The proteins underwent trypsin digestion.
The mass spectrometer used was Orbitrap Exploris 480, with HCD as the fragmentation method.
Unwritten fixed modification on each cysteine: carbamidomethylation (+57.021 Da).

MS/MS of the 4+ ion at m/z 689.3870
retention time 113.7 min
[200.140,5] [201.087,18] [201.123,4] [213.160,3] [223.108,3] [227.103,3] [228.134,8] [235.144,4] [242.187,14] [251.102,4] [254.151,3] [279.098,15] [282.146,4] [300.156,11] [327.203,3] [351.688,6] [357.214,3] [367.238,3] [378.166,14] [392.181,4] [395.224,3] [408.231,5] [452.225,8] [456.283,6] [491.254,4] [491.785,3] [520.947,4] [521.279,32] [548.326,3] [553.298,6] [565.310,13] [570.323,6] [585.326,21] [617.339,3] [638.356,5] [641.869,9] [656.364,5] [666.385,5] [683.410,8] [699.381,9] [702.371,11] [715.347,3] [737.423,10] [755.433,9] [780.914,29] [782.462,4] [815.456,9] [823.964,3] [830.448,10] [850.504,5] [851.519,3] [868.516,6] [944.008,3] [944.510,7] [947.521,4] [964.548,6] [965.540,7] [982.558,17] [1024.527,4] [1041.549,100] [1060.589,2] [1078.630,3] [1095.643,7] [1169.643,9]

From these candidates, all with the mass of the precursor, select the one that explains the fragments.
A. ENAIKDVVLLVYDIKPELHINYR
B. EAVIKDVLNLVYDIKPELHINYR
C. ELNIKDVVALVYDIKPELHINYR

EAVIKDVLNLVYDIKPELHINYR, labeled B. How many b and y ions does each candidate match? 20 for A, 25 for B and 20 for C.

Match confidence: high
Annotated peaks: 1041.549 is y8, 521.279 is y8++, 780.914 is y12++, 585.326 is y9++, 201.087 is b2, 982.558 is b9, 279.098 is internal YD, 242.187 is internal IK, 378.166 is internal VYD, 565.310 is y4, 300.156 is b3, 702.371 is y5, 737.423 is b7-H2O, 830.448 is y13++, 815.456 is y6, 641.869 is y10++, 755.433 is b7, 1169.643 is y9, 699.381 is y11++, 228.134 is internal LN, 452.225 is y3, 1095.643 is b10, 965.540 is b9-NH3, 868.516 is b8, 456.283 is internal VIKD, 351.688 is y5++, 964.548 is b9-H2O, 200.140 is internal LN-CO, 850.504 is b8-H2O, 408.231 is y6++, 638.356 is b6-H2O, 656.364 is b6, 282.146 is b3-H2O, 392.181 is internal YDI, 520.947 is y12+++, 1024.527 is y8-NH3, 491.254 is internal LVYD, 251.102 is internal YD-CO, 227.103 is internal PE, 327.203 is internal VLN, 213.160 is internal VI, 944.008 is y15++, 491.785 is b9++, 357.214 is internal IKD, 548.326 is b10++